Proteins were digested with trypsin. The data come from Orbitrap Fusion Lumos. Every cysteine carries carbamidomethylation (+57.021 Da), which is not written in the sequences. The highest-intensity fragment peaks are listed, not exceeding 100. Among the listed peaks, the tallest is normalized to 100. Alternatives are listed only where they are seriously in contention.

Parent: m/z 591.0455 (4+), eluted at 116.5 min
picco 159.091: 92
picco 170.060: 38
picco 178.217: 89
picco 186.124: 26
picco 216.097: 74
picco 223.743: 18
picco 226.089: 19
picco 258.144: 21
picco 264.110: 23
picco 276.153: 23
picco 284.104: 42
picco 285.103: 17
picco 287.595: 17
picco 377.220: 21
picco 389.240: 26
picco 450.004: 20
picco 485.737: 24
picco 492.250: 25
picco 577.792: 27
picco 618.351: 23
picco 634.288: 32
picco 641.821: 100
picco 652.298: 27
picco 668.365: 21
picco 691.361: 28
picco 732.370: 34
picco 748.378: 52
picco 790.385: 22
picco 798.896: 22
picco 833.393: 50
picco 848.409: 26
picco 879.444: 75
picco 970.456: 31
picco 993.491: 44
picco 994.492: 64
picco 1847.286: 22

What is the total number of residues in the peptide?
It contains 22 residues.

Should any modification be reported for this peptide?
Modifications to report: none.

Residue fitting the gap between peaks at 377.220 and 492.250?
The gap equals 115.030 and corresponds to aspartate (D), which has a residue mass of 115.027.

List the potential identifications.
TNYSSVLTNVGAALHGFHDVMK
Confidence: 0.99
Lower-ranked matches: none in contention

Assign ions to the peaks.
377.220 y3 +VMK
492.250 y4 +D
833.393 y7 +GFH
970.456 y8 +H
485.737 y8^2
577.792 y10^2 +AL
641.821 y12^2 +GA
691.361 y13^2 +V
748.378 y14^2 +N
798.896 y15^2 +T
216.097 b2 +TN
652.298 b6
790.385 y15-NH3^2
634.288 b6-H2O
848.409 b8-H2O

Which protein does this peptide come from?
Protein phosphatase 1 regulatory subunit 21 (PPP1R21, Q6ZMI0), residues 418 to 439.

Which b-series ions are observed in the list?
b2 and b6.

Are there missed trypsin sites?
Missed cleavages: none.

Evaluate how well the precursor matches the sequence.
The deviation from the calculated m/z of 591.0469 is -2.3 ppm.